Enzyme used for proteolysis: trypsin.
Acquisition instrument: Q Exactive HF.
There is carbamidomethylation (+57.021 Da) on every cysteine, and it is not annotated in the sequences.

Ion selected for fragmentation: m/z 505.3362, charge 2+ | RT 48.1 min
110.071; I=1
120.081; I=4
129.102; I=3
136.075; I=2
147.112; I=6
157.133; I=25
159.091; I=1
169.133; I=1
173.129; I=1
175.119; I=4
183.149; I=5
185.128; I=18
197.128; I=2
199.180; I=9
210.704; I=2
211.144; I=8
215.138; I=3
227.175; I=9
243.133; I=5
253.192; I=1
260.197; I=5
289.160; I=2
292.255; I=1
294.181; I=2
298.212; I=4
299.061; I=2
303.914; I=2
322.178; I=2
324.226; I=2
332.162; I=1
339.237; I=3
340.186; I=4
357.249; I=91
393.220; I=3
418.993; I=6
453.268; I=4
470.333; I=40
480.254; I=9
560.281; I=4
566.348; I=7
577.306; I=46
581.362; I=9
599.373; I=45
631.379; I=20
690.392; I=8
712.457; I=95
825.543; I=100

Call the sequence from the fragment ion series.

The precursor ion at m/z 505.3362 carries charge 2+, so its neutral mass is 1008.658 Da.

The y series is read from the C-terminus and starts from water plus a proton (19.018):
y1 147.112: +128.094 = K
y2 260.197: +113.085 = L/I
y3 357.249: +97.052 = P
y4 470.333: +113.084 = L/I
y5 599.373: +129.040 = E
y6 712.457: +113.084 = L/I
y7 825.543: +113.086 = L/I
How far from the last y ion to MH+? 184.12 = possibly A + L/I (order not shown)

b-ion series, N-terminus onward, starting at 1.007 (a proton):
b2 185.128: +184.121 = possibly A + L/I (order not shown)
b3 298.212: +113.084 = L/I

So far the sequence reads [gap 184.121]LLELPLK, with masses in place of the unread parts. L = Leu or Ile.

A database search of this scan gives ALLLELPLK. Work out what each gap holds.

184.121 = AL (calculated 184.121)
Whole peptide: calculated 1008.658 Da, measured 1008.658.

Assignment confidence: firm, 99%
Fragment assignments:
y1-18 129.102
y1 147.112
a2 157.133
int. LP-28 183.149
b2 185.128
int. LL-28 199.180
int. LP 211.144
int. LE-28 215.138
int. LL 227.175
int. LE 243.133
y2 260.197
b3 298.212
int. ELP-18 322.178
int. LPL 324.226
y3-18 339.237
int. ELP 340.186
y3 357.249
int. LELP 453.268
y4 470.333
y5-18 581.362
y5 599.373
y6 712.457
y7 825.543